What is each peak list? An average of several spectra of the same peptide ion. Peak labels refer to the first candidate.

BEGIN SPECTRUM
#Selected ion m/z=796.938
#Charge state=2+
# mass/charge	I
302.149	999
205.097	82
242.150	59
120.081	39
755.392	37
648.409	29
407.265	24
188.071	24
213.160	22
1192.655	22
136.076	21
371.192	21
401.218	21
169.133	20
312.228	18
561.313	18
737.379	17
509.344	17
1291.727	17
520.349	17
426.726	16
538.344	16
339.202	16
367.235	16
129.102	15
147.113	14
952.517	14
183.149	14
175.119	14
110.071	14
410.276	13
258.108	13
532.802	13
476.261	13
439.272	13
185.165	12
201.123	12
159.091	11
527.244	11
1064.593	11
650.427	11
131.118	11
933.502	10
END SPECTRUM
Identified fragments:
159.091,Imm-W
185.165,internal VL-CO
205.097,y1+
213.160,internal VL
242.150,b2+
258.108,internal QE
302.149,y2+
367.235,internal PVLG
371.192,b3+
401.218,y3+
407.265,internal PLPV
520.349,internal PLPVL
527.244,b5-H2O+
737.379,b7-H2O+
755.392,b7+
933.502,b9-H2O+
1064.593,b10+
1192.655,b12+
1291.727,b13+
Proposed peptide: LQESSPLPVLGAVPW (confidence 99%)
Elemental formula: C75H117N17O21
Matched intensity: 78%
Taxon: Escherichia coli
Order taken from the database: L1-Q2, S4-L7, P8-L10, G11-A12

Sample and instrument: The sample was sourced from Escherichia coli. Fragmentation mode: HCD.